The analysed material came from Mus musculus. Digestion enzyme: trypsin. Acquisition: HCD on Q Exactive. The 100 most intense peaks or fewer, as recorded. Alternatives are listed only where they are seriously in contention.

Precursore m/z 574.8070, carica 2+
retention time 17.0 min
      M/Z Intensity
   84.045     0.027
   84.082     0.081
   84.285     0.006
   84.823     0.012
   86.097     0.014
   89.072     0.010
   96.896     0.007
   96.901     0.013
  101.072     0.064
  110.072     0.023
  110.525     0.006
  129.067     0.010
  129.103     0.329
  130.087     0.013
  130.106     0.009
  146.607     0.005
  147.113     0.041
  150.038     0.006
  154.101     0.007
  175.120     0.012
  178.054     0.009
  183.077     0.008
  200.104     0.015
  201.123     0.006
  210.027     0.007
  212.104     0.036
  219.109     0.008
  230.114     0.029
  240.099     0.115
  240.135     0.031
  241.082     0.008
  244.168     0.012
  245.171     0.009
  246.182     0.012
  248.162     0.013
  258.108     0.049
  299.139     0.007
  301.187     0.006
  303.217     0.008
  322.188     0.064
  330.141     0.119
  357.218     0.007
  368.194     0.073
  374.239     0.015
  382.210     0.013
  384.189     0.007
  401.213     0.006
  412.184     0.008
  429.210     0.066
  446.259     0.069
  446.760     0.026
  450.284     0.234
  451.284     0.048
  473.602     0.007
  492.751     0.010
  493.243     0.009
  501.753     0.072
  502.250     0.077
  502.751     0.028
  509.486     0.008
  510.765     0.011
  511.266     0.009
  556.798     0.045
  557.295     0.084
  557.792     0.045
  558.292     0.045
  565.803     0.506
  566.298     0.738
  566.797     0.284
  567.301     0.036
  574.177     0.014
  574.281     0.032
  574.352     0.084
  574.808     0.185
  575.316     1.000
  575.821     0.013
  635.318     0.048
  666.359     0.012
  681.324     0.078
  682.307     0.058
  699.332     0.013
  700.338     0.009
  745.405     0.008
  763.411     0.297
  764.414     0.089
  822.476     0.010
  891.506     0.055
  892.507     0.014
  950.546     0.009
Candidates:
1. QEKPTDFRK: 0.99
PTMs: none
Elemental formula: C50H81N15O16
Error: +0.8 ppm
Intensity explained: 65%
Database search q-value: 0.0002
Species: Mus musculus
Observed mass: 1147.599 Da
Stretches of unproven order: Q1-E2, T5-D6
What each peak is: y(1) (147.113) | y(2) (303.217) | y(3) (450.284) | y(5) (666.359) | y(6) (763.411) | y(6)(2+) (382.210) | y(7) (891.506) | y(7)(2+) (446.259) | b(2) (258.108) | b(6) (699.332) | b(8)(2+) (501.753) | y(1)-18 (129.103) | y(1)-17 (130.087) | y(6)-18 (745.405) | b(2)-18 (240.099) | b(2)-17 (241.082) | b(3)-18 (368.194) | b(6)-18 (681.324) | b(6)-17 (682.307) | b(8)-18(2+) (492.751) | b(8)-17(2+) (493.243) | a(1) (101.072) | a(2) (230.114) | prec-18(2+) (565.803) | prec-17(2+) (566.298) | prec(2+) (574.808) | immonium E-18 (84.045) | immonium K-17 (84.082) | y(1)-18+i (130.106) | y(7)(2+)+i (446.760) | y(3)+i (451.284) | b(8)(2+)+i (502.250) | b(8)(2+)+2i (502.751) | prec-17(2+)+i (566.797) | prec-17(2+)+2i (567.301) | b(6)+i (700.338) | y(6)+i (764.414) | y(7)+i (892.507)